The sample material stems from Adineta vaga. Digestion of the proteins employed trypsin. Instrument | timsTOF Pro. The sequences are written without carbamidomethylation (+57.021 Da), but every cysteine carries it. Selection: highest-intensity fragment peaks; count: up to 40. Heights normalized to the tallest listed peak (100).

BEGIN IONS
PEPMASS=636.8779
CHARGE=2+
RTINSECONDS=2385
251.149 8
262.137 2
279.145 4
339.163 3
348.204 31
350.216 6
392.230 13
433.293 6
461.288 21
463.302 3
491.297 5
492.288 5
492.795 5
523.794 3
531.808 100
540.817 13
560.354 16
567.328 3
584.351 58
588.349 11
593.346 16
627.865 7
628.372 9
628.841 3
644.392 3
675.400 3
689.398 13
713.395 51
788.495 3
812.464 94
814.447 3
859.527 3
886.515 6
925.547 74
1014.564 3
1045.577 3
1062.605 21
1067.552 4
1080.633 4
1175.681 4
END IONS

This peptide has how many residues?
Peptide length = 11 residues.

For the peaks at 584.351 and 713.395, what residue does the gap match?
The difference is 129.044, which corresponds to glutamate (E), residue mass 129.043.

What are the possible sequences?
PLHLVEPQALR (prob. 0.99)

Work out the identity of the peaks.
584.35: y5, 713.40: y6, 812.46: y7, 925.55: y8, 1062.61: y9, 531.81: y9++, 1175.68: y10, 588.35: y10++, 348.20: b3, 461.29: b4, 560.35: b5, 689.40: b6, 567.33: y5-NH3, 1045.58: y9-NH3, 540.82: b10-H2O++, 433.29: a4, 627.87: precursor-H2O++, 251.15: internal LH, 463.30: internal LHLV, 628.37: precursor-H2O++ isotope

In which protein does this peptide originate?
Small ribosomal subunit protein uS9 (EDS130_LOCUS1098, A0A813N2K2, Adineta ricciae), residues 37 to 47; number of other genes with the same peptide: 6.